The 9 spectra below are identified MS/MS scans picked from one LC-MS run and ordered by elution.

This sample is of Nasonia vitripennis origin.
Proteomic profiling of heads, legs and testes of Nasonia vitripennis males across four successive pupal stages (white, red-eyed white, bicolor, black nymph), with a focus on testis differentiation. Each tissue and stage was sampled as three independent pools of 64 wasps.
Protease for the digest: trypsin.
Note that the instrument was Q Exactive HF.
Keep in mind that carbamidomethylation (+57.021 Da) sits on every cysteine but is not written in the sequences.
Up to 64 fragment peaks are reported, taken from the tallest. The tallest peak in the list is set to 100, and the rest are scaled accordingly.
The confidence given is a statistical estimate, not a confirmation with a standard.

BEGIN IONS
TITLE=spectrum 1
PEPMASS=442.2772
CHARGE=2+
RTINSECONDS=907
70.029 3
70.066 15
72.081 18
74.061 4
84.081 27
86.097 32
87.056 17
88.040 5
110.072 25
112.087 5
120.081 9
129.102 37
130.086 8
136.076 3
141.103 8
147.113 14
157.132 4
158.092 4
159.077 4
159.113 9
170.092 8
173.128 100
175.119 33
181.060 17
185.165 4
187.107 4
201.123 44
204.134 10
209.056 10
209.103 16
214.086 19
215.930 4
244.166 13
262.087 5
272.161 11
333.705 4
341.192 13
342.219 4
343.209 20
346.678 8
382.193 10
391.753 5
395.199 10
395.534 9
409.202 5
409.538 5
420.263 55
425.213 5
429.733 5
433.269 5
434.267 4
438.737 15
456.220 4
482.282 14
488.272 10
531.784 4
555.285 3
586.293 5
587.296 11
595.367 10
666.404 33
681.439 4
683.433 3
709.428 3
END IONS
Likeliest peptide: TVAIRPAR, probable, 95%
Mass error: -0.1 ppm
Interpreted peaks:
y1 +R	175.12
y3 +PA	343.21
y6 +AIR	683.43
y6^2	342.22
y7^2 +V	391.75
b2 +TV	201.12
b3 +A	272.16
b7	709.43
y1-NH3	158.09
y4-NH3	482.28
y5-NH3	595.37
y6-NH3	666.40
y6-NH3^2	333.71
a1	74.06
a2	173.13
a3	244.17
a7	681.44
precursor-H2O^2	433.27
imm. P	70.07
imm. V	72.08
imm. L/I	86.10
imm. R-NH3	112.09

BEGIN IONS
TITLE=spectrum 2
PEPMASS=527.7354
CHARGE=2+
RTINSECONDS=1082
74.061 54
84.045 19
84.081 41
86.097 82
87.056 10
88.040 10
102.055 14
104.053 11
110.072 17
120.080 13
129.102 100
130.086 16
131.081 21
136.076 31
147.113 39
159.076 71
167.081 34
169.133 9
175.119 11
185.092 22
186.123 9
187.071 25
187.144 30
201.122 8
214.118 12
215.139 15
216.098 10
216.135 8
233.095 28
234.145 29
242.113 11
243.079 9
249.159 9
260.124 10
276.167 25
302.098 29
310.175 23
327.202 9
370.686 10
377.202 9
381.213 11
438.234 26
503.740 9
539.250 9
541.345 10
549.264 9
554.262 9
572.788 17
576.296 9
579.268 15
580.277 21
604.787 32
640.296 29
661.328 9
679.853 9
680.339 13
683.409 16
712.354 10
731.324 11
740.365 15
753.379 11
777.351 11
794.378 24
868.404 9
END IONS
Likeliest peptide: EMNNQGFSK, probable, 90%
Mass error: +1.2 ppm
Interpreted peaks:
y1 +K	147.11
y2 +S	234.15
y3 +F	381.21
y4 +G	438.23
y6 +NQ	680.34
y7 +N	794.38
y1-H2O	129.10
y1-NH3	130.09
y2-H2O	216.14
y5-NH3	549.26
y7-NH3	777.35
b2-H2O	243.08
a1	102.06
a2	233.10
imm. E-H2O	84.05
imm. K-NH3	84.08
imm. N	87.06
imm. M	104.05
imm. F	120.08
Apparently also in the isolation window: DADLTSM(ox)SAK (2+, m/z 527.74): b2 187.07, b3 302.10, y5 539.25, y6 640.30, y7 753.38, y8 868.40

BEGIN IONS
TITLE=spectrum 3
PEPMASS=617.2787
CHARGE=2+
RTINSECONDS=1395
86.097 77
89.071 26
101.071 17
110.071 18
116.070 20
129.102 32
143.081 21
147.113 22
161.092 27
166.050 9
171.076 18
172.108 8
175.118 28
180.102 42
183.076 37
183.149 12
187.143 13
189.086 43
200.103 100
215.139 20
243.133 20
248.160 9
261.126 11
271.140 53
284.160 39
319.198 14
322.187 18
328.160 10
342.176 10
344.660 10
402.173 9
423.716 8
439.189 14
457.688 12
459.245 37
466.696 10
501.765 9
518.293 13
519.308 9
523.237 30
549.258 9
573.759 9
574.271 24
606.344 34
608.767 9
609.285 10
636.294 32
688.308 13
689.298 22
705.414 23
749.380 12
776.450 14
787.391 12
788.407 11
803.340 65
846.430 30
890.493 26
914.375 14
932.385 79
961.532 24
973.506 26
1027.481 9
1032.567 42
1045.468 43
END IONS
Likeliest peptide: STLENDDHFR, confident, 99%
Mass error: +0.5 ppm
Interpreted peaks:
y1 +R	175.12
y2 +F	322.19
y3 +H	459.25
y4 +D	574.27
y5 +D	689.30
y6 +N	803.34
y6^2	402.17
y7 +E	932.39
y7^2	466.70
y8 +L	1045.47
y8^2	523.24
y9^2 +T	573.76
b2 +ST	189.09
y7-H2O	914.38
y7-H2O^2	457.69
b2-H2O	171.08
b3-H2O	284.16
a2	161.09
precursor-NH3^2	608.77
int(TL-CO)	187.14
int(TL)	215.14
int(LE)	243.13
imm. L/I	86.10
imm. H	110.07
Apparently also in the isolation window: AQAANAVSTVATK (2+, m/z 616.34): y1 147.11, b2 200.10, y2 248.16, b3 271.14, y3 319.20, b4 342.18, y5 519.31, y6 606.34, y7 705.41, y8 776.45, y9 890.49, y10 961.53, y11 1032.57

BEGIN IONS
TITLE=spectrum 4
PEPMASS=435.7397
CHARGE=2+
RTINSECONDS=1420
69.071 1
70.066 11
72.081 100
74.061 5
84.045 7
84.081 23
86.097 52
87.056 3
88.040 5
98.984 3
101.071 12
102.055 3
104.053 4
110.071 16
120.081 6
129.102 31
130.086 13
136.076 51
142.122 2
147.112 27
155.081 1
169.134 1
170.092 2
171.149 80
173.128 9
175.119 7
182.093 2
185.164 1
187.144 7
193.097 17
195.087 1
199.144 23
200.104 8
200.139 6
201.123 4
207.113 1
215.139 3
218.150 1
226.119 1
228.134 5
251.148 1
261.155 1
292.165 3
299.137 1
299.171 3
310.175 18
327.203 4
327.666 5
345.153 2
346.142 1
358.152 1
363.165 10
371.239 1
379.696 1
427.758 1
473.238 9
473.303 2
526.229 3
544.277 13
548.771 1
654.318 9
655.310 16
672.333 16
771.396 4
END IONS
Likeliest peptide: VVQAYYK, confident, 99%
Mass error: +0.2 ppm; Species: Nasonia vitripennis
Interpreted peaks:
y1 +K	147.11
y2 +Y	310.18
y3 +Y	473.24
y4 +A	544.28
y5 +Q	672.33
y6 +V	771.40
b2 +VV	199.14
b3 +Q	327.20
y1-H2O	129.10
y1-NH3	130.09
y2-H2O	292.17
y5-NH3	655.31
a2	171.15
int(QA)	200.10
int(VQ-CO)	200.14
int(VQ)	228.13
int(VQA)	299.17
int(QAY)	363.17
int(QAYY)	526.23
imm. V	72.08
imm. Q-NH3	84.05
imm. K-NH3	84.08
imm. Q	101.07
imm. Y	136.08

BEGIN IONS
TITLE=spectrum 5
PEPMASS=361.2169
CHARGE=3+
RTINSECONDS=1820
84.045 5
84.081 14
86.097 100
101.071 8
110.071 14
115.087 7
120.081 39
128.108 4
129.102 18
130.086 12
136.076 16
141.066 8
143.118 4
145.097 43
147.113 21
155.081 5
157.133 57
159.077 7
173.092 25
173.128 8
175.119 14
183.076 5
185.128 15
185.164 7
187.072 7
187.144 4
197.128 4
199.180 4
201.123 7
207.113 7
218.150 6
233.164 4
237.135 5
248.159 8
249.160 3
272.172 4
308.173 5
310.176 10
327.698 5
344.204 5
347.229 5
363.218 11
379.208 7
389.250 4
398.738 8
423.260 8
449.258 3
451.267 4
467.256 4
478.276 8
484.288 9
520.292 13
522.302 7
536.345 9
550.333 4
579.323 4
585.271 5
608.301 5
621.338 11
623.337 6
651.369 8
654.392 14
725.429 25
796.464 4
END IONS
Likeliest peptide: ALTAAGLHVTK, confident, 99%
Mass error: -0.3 ppm; Species: Nasonia vitripennis
Interpreted peaks:
y1 +K	147.11
y2 +T	248.16
y3 +V	347.23
y4 +H	484.29
y6 +GL	654.39
y6^2	327.70
y7 +A	725.43
y7^2	363.22
y8 +A	796.46
y8^2	398.74
y9^2 +T	449.26
b2 +AL	185.13
y1-H2O	129.10
y1-NH3	130.09
b6-H2O	467.26
a2	157.13
int(TA-CO)	145.10
int(TA-H2O)	155.08
int(TA)	173.09
int(VT-CO)	173.13
int(VT)	201.12
int(HV)	237.14
int(GLH)	308.17
int(AGLH)	379.21
int(LHVT)	451.27
imm. K-NH3	84.08
imm. L/I	86.10
imm. H	110.07

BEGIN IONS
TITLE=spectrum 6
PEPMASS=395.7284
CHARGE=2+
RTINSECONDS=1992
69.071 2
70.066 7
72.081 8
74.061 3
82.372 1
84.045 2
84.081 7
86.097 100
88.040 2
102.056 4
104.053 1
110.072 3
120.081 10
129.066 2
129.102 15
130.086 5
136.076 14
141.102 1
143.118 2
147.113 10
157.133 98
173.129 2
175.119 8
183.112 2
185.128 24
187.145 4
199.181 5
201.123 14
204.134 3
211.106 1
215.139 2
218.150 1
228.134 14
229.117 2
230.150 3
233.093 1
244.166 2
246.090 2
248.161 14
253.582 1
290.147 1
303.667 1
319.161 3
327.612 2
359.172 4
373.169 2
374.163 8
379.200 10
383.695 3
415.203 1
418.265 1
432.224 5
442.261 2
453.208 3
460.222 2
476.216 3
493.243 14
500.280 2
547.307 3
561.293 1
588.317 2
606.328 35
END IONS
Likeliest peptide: AIINMTK, confident, 99%
Mass error: +0.5 ppm; Species: Nasonia vitripennis
Interpreted peaks:
y1 +K	147.11
y2 +T	248.16
y3 +M	379.20
y4 +N	493.24
y5 +I	606.33
y5^2	303.67
b2 +AI	185.13
y1-H2O	129.10
y1-NH3	130.09
y2-H2O	230.15
y4-NH3	476.22
y5-H2O	588.32
a2	157.13
int(IN)	228.13
int(NM)	246.09
int(INM)	359.17
int(INMT)	460.22
imm. T	74.06
imm. K-NH3	84.08
imm. L/I	86.10
imm. M	104.05

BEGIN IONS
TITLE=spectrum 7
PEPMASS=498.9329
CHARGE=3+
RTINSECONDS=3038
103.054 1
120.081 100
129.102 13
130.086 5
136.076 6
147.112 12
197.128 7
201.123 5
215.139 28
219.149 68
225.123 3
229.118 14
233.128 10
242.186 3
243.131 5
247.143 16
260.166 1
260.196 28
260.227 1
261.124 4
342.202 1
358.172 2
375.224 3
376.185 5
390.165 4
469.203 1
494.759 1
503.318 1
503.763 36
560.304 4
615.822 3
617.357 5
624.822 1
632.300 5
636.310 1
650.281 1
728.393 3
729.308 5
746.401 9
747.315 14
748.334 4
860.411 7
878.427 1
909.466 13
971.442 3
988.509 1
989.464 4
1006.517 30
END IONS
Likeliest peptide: FVELPYENKDLK, confident, 99%
Mass error: +0.2 ppm
Interpreted peaks:
y1 +K	147.11
y2 +L	260.20
y3 +D	375.22
y4 +K	503.32
y5 +N	617.36
y6 +E	746.40
y7 +Y	909.47
y8 +P	1006.52
y8^2	503.76
y9^2 +L	560.30
y10^2 +E	624.82
b2 +FV	247.14
b3 +E	376.19
b7	878.43
y1-H2O	129.10
y1-NH3	130.09
y2-H2O	242.19
y6-H2O	728.39
y8-H2O	988.51
y8-H2O^2	494.76
y10-H2O^2	615.82
b3-H2O	358.17
b7-H2O	860.41
a2	219.15
int(VE-CO)	201.12
int(EL-CO)	215.14
int(EL-H2O)	225.12
int(VE)	229.12
int(PY-CO)	233.13
int(EL)	243.13
int(PY)	261.12
int(VEL)	342.20
int(PYE)	390.17
int(PYENK)	632.30
imm. F	120.08
imm. Y	136.08

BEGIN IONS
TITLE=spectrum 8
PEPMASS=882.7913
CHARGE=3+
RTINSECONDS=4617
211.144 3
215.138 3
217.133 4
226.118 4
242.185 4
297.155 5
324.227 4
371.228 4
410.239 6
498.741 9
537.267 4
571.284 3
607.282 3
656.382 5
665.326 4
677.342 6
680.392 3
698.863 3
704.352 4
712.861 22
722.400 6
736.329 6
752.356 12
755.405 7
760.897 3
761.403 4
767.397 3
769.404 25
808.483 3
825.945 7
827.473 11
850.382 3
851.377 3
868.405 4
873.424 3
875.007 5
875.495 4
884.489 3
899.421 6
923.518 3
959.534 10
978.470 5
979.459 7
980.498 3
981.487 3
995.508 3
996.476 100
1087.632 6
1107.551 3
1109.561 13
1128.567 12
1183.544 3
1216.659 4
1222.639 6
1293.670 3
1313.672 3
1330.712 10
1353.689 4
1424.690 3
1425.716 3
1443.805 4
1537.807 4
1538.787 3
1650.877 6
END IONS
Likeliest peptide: IKEWVDKNDPGAALIPFSGAFENK, confident, 99%
Mass error: +1.2 ppm; Species: Nasonia vitripennis
Interpreted peaks:
y4	537.27
y6 +GA	665.33
y7 +S	752.36
y8 +F	899.42
y9 +P	996.48
y9^2	498.74
y10 +I	1109.56
y11 +L	1222.64
y12 +A	1293.67
b2 +IK	242.19
b3 +E	371.23
b5 +WV	656.38
b9	1128.57
b12 +PGA	1353.69
b12^2	677.34
b13^2 +A	712.86
b14 +L	1537.81
b14^2	769.40
b15 +I	1650.88
b15^2	825.95
y9-H2O	978.47
y9-NH3	979.46
b13-NH3^2	704.35
b14-NH3^2	760.90
int(IP)	211.14
int(PGA)	226.12
int(PGAA)	297.16
int(LIP)	324.23
int(PGAAL)	410.24
int(PFSGAF)	607.28
b14-NH3^2 isotope	761.40

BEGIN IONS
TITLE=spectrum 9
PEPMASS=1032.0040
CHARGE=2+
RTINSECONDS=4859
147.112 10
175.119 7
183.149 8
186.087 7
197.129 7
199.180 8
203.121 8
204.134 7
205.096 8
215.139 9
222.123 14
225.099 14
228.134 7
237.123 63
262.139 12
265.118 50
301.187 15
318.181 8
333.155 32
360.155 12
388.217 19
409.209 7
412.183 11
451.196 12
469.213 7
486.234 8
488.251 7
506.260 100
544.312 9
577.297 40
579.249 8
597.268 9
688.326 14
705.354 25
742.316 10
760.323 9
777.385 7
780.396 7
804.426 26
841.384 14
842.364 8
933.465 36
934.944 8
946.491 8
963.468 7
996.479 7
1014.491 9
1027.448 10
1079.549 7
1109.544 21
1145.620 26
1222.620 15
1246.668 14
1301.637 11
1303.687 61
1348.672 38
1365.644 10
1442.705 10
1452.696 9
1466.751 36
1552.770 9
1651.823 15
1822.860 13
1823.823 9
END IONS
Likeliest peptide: TYFGQYGTIVEVQAPFDK, probable, 90%
Mass error: -5.5 ppm; Species: Nasonia vitripennis
Interpreted peaks:
y1 +K	147.11
y2 +D	262.14
y3 +F	409.21
y4 +P	506.26
y5 +A	577.30
y6 +Q	705.35
y7 +V	804.43
y8 +E	933.47
y10 +IV	1145.62
y11 +T	1246.67
y12 +G	1303.69
y13 +Y	1466.75
y15 +GQ	1651.82
b2 +TY	265.12
b3 +F	412.18
b4 +G	469.21
b5 +Q	597.27
b6 +Y	760.32
y4-H2O	488.25
y6-NH3	688.33
b4-H2O	451.20
b5-H2O	579.25
b6-H2O	742.32
a2	237.12
int(GQ)	186.09
int(TI-H2O)	197.13
int(FG)	205.10
int(TI)	215.14
int(VQ)	228.13
int(FGQ)	333.16
int(PFD)	360.16